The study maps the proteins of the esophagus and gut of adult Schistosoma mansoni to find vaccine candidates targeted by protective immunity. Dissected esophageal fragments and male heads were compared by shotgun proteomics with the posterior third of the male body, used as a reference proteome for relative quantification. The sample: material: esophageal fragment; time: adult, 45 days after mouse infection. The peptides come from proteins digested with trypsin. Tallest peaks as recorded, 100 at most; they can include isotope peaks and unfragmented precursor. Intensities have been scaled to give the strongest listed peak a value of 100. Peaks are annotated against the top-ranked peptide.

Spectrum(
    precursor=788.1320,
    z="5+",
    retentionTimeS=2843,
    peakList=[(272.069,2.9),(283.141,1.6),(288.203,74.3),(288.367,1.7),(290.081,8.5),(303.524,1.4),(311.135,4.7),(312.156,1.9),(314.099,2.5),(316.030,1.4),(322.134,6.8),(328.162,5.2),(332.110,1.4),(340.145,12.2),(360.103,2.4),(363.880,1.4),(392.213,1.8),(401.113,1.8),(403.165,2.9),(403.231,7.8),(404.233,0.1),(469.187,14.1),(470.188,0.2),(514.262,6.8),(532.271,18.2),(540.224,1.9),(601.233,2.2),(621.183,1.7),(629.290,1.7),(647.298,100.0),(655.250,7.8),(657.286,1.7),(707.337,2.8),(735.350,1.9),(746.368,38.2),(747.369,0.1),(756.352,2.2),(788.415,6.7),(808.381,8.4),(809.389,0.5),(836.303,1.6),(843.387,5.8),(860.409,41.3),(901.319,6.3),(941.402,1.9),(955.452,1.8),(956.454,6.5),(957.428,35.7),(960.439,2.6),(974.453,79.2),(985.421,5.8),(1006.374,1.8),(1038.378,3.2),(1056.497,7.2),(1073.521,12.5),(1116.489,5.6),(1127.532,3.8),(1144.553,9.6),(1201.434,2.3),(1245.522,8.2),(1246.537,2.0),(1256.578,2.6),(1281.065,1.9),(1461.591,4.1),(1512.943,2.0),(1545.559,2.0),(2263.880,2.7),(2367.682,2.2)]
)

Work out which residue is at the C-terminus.
The residue is arginine (R).

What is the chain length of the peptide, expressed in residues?
Peptide length = 33 residues.

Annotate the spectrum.
y2 at 288.20, y3 at 403.23, y4 at 532.27, y5 at 647.30, y6 at 746.37, y7 at 860.41, y8 at 974.45, y9 at 1073.52, y10 at 1144.55, y31^3 at 1245.52, b3 at 340.15, b4 at 469.19, b5 at 540.22, b6 at 655.25, b8 at 901.32, b9 at 1038.38, b10 at 1201.43, b13 at 1545.56, y4-H2O at 514.26, y5-H2O at 629.29, y7-NH3 at 843.39, y8-H2O at 956.45, y8-NH3 at 957.43, y9-NH3 at 1056.50, y10-NH3 at 1127.53, y11-NH3 at 1256.58, b3-H2O at 322.13, EC[Carbamidomethyl]-H2O internal at 272.07, EC[Carbamidomethyl] internal at 290.08, ESD-H2O internal at 314.10, VNN internal at 328.16, ESD internal at 332.11, DED internal at 360.10, C[Carbamidomethyl]EL internal at 403.17, y3+i at 404.23, b4+i at 470.19, y6+i at 747.37

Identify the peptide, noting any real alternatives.
AMHEADMDHYSEQKQESDEC[Carbamidomethyl]ELEAVNNVDEDLR - almost certain, 99%